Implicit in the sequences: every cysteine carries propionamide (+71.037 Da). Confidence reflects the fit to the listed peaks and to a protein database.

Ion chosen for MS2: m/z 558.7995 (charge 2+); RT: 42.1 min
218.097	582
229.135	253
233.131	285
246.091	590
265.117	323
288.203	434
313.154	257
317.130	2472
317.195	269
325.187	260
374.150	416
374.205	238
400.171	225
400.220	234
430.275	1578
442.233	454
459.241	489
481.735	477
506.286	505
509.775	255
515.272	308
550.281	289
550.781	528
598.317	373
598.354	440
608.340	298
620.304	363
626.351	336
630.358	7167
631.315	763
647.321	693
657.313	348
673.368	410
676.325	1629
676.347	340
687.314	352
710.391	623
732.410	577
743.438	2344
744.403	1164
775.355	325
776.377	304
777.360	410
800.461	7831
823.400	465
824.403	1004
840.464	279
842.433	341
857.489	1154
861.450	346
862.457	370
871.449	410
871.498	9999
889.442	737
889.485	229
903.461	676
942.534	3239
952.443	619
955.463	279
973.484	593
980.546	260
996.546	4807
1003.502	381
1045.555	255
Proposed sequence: CAAGLAELAAR
Estimated confidence: confident
Theoretical neutral mass: 1115.5757 Da | Error: +7.8 ppm | Intensity explained: 58% | From protein: COP9 signalosome complex subunit 1 (GPS1, Q13098) | Location: 251-261 | Species: Homo sapiens | Neutral mass: 1115.584 Da
Peak labels:
218.097	582 "a2"
229.135	253 "?"
233.131	285 "?"
246.091	590 "b2"
265.117	323 "?"
288.203	434 "?"
313.154	257 "?"
317.130	2472 "b3"
317.195	269 "y3"
325.187	260 "?"
374.150	416 "b4"
374.205	238 "?"
400.171	225 "?"
400.220	234 "?"
430.275	1578 "y4"
442.233	454 "?"
459.241	489 "?"
481.735	477 "?"
506.286	505 "?"
509.775	255 "?"
515.272	308 "?"
550.281	289 "p-17^2"
550.781	528 "?"
598.317	373 "?"
598.354	440 "?"
608.340	298 "?"
620.304	363 "?"
626.351	336 "?"
630.358	7167 "y6"
631.315	763 "?"
647.321	693 "?"
657.313	348 "?"
673.368	410 "?"
676.325	1629 "?"
676.347	340 "?"
687.314	352 "b7"
710.391	623 "?"
732.410	577 "?"
743.438	2344 "y7"
744.403	1164 "?"
775.355	325 "?"
776.377	304 "?"
777.360	410 "?"
800.461	7831 "y8"
823.400	465 "?"
824.403	1004 "?"
840.464	279 "?"
842.433	341 "?"
857.489	1154 "?"
861.450	346 "?"
862.457	370 "?"
871.449	410 "b9"
871.498	9999 "y9"
889.442	737 "?"
889.485	229 "?"
903.461	676 "?"
942.534	3239 "y10"
952.443	619 "?"
955.463	279 "?"
973.484	593 "?"
980.546	260 "?"
996.546	4807 "?"
1003.502	381 "?"
1045.555	255 "?"

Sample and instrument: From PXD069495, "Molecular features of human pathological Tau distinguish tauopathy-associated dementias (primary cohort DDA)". The sample was sourced from Homo sapiens. Sample details: material: cerebral cortex; clinical group: chronic traumatic encephalopathy; extract: sarkosyl-insoluble fraction. Digestion enzyme: trypsin. Acquisition instrument: timsTOF Pro.